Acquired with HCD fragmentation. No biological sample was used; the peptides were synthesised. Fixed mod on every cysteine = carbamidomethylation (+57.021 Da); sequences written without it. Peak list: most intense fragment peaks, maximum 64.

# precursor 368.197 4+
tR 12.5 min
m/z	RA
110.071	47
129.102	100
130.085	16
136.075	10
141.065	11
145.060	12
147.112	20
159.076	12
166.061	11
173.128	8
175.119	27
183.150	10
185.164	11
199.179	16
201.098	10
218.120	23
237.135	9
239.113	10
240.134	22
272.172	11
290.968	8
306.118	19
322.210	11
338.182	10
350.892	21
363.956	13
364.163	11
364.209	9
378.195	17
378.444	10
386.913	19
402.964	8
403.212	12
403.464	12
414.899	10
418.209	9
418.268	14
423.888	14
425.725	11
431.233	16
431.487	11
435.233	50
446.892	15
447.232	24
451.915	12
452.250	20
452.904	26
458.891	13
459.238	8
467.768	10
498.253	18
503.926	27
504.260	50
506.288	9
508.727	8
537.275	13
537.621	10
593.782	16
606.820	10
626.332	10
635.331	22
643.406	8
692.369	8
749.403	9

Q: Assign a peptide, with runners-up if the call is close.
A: LSGSNHSGSPKLGTK
Reliability: very high, 99%

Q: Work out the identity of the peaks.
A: 110.07 (immonium H), 129.10 (y1-H2O), 130.09 (y1-NH3), 147.11 (y1), 173.13 (a2), 240.13 (b3-H2O), 322.21 (y6(2+)), 418.27 (y4), 423.89 (y13(3+)), 452.90 (y14(3+)), 506.29 (y10(2+)), 606.82 (y12(2+)), 626.33 (y13-H2O(2+)), 635.33 (y13(2+)), 643.41 (y6)